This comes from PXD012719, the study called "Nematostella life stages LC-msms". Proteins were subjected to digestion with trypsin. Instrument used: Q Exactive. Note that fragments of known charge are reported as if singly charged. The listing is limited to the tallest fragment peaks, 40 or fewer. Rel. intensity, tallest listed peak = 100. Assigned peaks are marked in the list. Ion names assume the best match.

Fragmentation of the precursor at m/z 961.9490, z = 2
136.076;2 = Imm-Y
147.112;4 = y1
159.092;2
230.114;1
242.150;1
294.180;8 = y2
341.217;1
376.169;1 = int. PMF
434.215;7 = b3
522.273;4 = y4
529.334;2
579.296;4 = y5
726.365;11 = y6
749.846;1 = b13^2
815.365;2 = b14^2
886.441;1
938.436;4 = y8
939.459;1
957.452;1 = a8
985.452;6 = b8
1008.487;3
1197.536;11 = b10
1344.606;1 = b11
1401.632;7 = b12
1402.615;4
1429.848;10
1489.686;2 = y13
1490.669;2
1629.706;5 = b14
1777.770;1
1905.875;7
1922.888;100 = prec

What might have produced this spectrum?
NYRPGFSYPDFGPMFK
How sure: 99%
Could also be: none

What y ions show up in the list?
y1, y2, y4, y5, y6, y8 and y13.

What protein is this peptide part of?
alpha-L-fucosidase (NEMVEDRAFT_v1g158453, A7RGT0), residues 82 to 97; the same sequence is also encoded elsewhere (other genes: 1).

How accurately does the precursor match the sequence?
The mass error is +0.7 ppm, as the calculated m/z is 961.9483.